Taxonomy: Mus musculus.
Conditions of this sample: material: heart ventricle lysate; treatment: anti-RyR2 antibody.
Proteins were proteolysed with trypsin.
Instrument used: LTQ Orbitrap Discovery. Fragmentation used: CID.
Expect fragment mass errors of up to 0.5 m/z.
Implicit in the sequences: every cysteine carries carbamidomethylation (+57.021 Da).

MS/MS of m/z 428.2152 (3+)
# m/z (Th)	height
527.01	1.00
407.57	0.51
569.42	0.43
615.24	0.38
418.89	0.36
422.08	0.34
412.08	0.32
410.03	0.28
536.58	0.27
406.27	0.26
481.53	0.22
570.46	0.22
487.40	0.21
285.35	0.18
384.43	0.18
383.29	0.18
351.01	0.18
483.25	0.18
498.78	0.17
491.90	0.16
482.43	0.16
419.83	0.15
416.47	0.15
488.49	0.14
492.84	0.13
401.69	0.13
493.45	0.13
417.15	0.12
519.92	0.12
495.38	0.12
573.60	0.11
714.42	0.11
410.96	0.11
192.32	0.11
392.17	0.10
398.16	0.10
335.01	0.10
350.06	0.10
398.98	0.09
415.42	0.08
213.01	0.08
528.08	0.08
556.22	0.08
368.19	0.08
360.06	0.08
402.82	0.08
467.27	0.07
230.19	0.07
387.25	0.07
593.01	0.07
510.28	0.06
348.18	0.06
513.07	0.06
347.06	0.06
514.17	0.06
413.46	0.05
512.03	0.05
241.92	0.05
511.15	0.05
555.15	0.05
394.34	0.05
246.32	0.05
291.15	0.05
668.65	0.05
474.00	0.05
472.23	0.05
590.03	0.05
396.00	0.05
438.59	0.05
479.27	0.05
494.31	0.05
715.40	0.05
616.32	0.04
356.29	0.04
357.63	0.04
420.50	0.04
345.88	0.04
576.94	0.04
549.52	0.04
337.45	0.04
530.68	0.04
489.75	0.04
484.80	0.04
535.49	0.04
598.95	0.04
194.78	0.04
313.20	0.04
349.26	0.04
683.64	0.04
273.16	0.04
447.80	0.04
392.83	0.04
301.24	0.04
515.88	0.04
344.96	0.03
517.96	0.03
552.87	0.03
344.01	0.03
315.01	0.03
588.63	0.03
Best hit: HYEGGAVSVHAR, probability 99%
Modified residues: none
Chemical formula: C55H83N19O17
Mass error: +1.8 ppm
Matched intensity: 21%
Bond coverage: 7 of 11
From protein: Ryanodine receptor 2 (Ryr2, E9Q401)
Taxon: Mus musculus
Observed mass: 1281.624 Da
Cleavage: one end was not made by the enzyme
Order taken from the database: E3-G4, G5-A6, S8-V9, A11-R12
Identified fragments:
246.32	y2
383.29	y3
192.32	y3^2+
569.42	y5
335.01	y6^2+
491.90	y10^2+
573.60	y11^2+
301.24	b2
487.40	b4
615.24	b6
714.42	b7
285.35	y5^2+ or y9^3+
570.46	y5 13C
616.32	b6 13C
715.40	b7 13C